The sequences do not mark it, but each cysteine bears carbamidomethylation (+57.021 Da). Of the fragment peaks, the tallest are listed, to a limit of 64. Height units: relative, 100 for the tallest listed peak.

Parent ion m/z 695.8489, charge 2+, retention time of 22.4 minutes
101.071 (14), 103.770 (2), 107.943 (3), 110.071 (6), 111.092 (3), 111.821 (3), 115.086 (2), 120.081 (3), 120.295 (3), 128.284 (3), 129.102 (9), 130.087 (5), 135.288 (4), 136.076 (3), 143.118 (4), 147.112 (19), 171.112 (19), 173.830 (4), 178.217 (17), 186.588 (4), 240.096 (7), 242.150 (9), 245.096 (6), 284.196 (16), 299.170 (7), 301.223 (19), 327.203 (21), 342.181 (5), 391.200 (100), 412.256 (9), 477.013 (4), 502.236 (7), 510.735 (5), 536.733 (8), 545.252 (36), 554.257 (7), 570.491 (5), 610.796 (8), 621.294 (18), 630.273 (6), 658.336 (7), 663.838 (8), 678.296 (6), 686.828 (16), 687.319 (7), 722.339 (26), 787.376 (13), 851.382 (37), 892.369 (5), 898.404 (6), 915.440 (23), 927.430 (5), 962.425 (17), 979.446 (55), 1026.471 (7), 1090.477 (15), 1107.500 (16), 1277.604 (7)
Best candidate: LGLQQETTEPM(+15.99)K - 99%
Theoretical neutral mass: 1389.6810 Da
Error: +1.6 ppm
Explained intensity: 75%
Bonds covered: 9 of 11
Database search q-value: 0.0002
Peptide ends: one end was not made by the enzyme
Stretches of unproven order: T8-E9, P10-M11
Ions assigned: 101.07 [Q immonium] | 129.10 [y1-H2O] | 130.09 [y1-NH3] | 143.12 [a2] | 147.11 [y1] | 171.11 [b2] | 242.15 [int(LQ)] | 245.10 [int(PM(+15.99))] | 284.20 [b3] | 299.17 [int(GLQ)] | 327.20 [y3-CH4SO] | 391.20 [y3] | 412.26 [b4] | 502.24 [y4-H2O] | 545.25 [y9-H2O++] | 554.26 [y9++] | 610.80 [y10++] | 621.29 [y5] | 658.34 [y6-CH4SO] | 722.34 [y6] | 787.38 [y7-CH4SO] | 851.38 [y7] | 915.44 [y8-CH4SO] | 962.43 [y8-NH3] | 979.45 [y8] | 1090.48 [y9-NH3] | 1107.50 [y9] | 1277.60 [y11]

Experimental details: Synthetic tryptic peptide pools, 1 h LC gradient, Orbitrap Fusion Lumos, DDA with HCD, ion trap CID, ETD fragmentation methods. The sample: run type: standard; material: synthetic tryptic peptide pool. Dissociation method: HCD. No biological sample was used; the peptides were synthesised.